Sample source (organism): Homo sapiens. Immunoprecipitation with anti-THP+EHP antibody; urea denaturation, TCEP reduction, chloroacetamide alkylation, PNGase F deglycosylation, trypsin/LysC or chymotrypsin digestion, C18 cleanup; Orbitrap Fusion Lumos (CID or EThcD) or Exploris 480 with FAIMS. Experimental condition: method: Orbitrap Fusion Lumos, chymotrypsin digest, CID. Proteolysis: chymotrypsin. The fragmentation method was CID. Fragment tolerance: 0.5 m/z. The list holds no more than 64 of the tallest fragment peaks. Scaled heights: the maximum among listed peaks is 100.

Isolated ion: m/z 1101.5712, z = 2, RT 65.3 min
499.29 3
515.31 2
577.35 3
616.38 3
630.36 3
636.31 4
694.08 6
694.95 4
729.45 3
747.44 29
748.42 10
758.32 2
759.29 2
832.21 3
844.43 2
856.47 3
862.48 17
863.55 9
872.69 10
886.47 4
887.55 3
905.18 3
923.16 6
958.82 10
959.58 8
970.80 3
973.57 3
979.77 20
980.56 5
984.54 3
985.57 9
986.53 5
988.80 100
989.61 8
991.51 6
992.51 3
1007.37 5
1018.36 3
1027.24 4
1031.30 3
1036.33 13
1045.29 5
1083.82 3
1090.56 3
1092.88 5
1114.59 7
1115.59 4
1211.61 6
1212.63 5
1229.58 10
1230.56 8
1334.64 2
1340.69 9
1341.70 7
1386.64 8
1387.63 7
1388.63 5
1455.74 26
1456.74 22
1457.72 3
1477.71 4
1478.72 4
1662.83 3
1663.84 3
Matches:
1) ILPSEGKMQQVEN(deam)GLSEKTL | almost certain
Formula: C94H160N24O34S; Monoisotopic mass: 2201.1249 Da; Mass error: +1.3 ppm; Explained intensity: 65%; Cleavages seen: 11 of 19; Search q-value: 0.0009; Measured neutral mass: 2201.128 Da; Order not shown by the fragments: P3-E5, G6-K7, G14-L15, S16-K18, T19-L20
Assigned peaks: y18++ 988.80; y7+ 747.44; b13+ 1455.74; b13+ isotope 1456.74; y18-H2O++ 979.77; y8+ 862.48; b19++ or y19-H2O++ 1036.33; y7+ isotope 748.42; b12+ 1340.69; y8+ isotope 863.55; b18++ 985.57; b12+ isotope 1341.70; y9+ 991.51; b11+ 1211.61; b11+ isotope 1212.63; y13+ 1477.71; y13+ isotope 1478.72; y10+ 1090.56; y15+ isotope 1663.84; b8+ 856.47; y9+ isotope 992.51; y9-H2O+ 973.57; y5+ 577.35; b9+ 984.54; y7-H2O+ 729.45; y15+ 1662.83; y8-H2O+ 844.43